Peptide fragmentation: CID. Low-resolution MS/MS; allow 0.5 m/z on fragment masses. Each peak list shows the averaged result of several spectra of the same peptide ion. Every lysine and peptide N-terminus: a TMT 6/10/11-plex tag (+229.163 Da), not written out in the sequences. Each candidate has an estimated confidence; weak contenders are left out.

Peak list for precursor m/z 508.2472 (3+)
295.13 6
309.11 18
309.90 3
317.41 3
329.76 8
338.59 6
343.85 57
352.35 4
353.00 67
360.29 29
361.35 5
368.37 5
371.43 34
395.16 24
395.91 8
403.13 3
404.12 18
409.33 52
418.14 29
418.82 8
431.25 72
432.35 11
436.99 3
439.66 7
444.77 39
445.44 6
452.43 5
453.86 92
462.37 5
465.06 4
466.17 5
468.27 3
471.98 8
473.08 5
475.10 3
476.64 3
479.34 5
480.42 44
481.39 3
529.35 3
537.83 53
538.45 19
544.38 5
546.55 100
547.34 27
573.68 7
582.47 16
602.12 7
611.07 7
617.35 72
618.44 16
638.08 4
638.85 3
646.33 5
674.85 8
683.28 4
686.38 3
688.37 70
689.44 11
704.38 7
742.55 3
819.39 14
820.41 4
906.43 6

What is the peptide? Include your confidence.
SYHSMAADAGAGR - very strong

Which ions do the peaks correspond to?
546.55	b8++
453.86	y10++ or b6++
431.25	y5
617.35	y7 or b3
688.37	y8
353.00	b4++
537.83	b8-H2O++
480.42	b2 or b7-H2O++
444.77	b6-H2O++ or y10-H2O++
360.29	y4
418.14	b5++
309.11	y7++ or b3++
582.47	b9++
819.39	y9
689.44	y8 isotope
432.35	y5 isotope
674.85	b12++
704.38	b4
361.35	y4 isotope
646.33	b11++
820.41	y9 isotope
686.38	b4-H2O

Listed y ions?
y4, y5, y8 and y9.